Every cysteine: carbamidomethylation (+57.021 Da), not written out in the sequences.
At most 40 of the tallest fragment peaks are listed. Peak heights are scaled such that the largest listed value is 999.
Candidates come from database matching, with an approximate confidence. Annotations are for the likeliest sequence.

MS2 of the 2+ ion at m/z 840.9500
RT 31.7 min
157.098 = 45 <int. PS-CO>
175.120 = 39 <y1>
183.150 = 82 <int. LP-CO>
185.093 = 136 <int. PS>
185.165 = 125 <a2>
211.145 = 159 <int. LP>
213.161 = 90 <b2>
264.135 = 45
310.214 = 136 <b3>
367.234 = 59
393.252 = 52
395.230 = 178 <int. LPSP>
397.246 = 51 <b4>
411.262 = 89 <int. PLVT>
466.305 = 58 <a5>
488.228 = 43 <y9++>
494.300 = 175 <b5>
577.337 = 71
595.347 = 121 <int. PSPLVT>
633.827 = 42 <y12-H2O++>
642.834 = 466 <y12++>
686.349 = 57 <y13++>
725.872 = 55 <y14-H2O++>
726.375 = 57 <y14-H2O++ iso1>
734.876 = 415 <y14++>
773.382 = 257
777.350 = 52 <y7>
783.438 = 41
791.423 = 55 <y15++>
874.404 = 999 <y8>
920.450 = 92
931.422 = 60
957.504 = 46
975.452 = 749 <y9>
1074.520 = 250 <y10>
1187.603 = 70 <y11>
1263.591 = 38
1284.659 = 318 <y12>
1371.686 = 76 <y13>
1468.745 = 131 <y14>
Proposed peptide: VLPSPLVTPGSNSQER
Estimated probability: 99%
Modifications: none; Error: +0.7 ppm; Bonds covered: 10 of 15; Organism: Homo sapiens; Measured neutral mass: 1679.885 Da

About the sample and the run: Sample source (organism): Homo sapiens. Fragmentation: HCD.